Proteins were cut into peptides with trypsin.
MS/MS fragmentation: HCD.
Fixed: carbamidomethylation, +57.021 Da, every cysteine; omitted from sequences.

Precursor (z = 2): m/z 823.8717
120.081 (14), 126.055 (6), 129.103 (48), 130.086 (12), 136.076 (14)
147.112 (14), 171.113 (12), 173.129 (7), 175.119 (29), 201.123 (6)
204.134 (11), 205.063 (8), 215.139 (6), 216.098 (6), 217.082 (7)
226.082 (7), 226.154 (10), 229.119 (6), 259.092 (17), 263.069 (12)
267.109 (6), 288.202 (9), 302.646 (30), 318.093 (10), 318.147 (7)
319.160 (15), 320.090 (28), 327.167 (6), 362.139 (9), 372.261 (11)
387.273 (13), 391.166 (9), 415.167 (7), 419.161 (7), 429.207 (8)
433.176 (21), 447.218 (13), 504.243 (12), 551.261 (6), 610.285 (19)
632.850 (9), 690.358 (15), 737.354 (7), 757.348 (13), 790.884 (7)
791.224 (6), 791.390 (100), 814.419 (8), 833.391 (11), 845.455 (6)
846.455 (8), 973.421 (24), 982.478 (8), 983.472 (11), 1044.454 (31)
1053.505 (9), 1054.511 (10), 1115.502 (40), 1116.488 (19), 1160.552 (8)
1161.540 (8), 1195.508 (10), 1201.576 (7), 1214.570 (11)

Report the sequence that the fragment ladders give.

The precursor sits at m/z 823.8717 with charge 2+, so the neutral mass is 1645.729 Da.

y ions read from the C-terminal end; the starting point is water plus a proton (19.018):
y1 147.112: +128.094 = K
y2 204.134: +57.022 = G
y3 319.160: +115.026 = D
y4 447.218: +128.058 = Q
y5 610.285: +163.067 = Y
y6 757.348: +147.063 = F
y8 973.421: +216.073 = perhaps D + T, or E + S (order unknown)
y9 1044.454: +71.033 = A
y10 1115.502: +71.048 = A
y11 1214.570: +99.068 = V
Whole peptide (MH+) minus the last y ion: 432.17 = a gap that this step does not resolve

b series, read from the N-terminus, beginning at a proton (1.007):
b2 171.113: +170.106 = perhaps A + V, or G + L/I (order unknown)
b3 318.147: +147.034 = M(+15.99)
b4 433.176: +115.029 = D

That gives {170.106}M[+15.9949]DVAA{216.073}FYQDGK; these steps do not settle the rest.

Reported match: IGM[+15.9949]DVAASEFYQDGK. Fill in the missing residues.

IG weighs 170.106, for the gap of 170.106.
SE weighs 216.075, for the gap of 216.073.
Whole peptide: calculated 1645.729 Da, measured 1645.729.

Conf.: 0.99
Peak identities: y1 (147.11) | y2 (204.13) | y3 (319.16) | y4 (447.22) | y5 (610.29) | y6 (757.35) | y8 (973.42) | y9 (1044.45) | y10 (1115.50) | y11 (1214.57) | b2 (171.11) | b3 (318.15) | b4 (433.18) | y1-H2O (129.10) | y1-NH3 (130.09) | y4-H2O (429.21) | b4-H2O (415.17) | GM[+15.9949]D internal (320.09) | M[+15.9949]DV internal (362.14) | GM[+15.9949]DV internal (419.16) | immonium F (120.08) | immonium Y (136.08)